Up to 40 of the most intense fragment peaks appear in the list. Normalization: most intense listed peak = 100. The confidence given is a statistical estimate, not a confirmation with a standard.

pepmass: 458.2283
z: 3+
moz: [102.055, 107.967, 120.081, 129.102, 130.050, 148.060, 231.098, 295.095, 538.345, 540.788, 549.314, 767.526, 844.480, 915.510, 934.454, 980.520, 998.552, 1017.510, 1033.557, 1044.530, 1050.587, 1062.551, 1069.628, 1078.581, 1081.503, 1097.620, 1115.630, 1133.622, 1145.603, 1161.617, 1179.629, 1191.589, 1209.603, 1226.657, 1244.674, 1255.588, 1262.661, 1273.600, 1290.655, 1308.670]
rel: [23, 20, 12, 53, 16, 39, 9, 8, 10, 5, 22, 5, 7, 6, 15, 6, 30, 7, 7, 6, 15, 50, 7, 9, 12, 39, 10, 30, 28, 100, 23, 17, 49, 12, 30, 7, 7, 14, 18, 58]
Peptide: VKRAM(+15.99)NKSFM(+15.99)E
Assignment confidence: 0.90
Lower-ranked matches: -
Mods: oxidation on M5 and oxidation on M10 | Chemical formula: C57H97N17O18S2 | Error: -0.6 ppm | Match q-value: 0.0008 | Species: Homo sapiens | Order not shown by the fragments: K2-K7, S8-F9
What each peak is: 102.055 is immonium E; 120.081 is immonium F; 130.050 is y1-H2O; 148.060 is y1; 231.098 is y2-CH4SO; 295.095 is y2; 538.345 is b5-CH4SO; 844.480 is b7; 1050.587 is a9; 1078.581 is b9; 1081.503 is y9-CH4SO; 1161.617 is b10-CH4SO; 1209.603 is y10-CH4SO; 1255.588 is y10-H2O; 1273.600 is y10

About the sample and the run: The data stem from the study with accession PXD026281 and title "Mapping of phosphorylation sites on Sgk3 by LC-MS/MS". In terms of species, the sample is from Homo sapiens. Cleavage enzyme: Glu-C. Spectrometer: Q Exactive. Note that fragments of known charge are reported as if singly charged.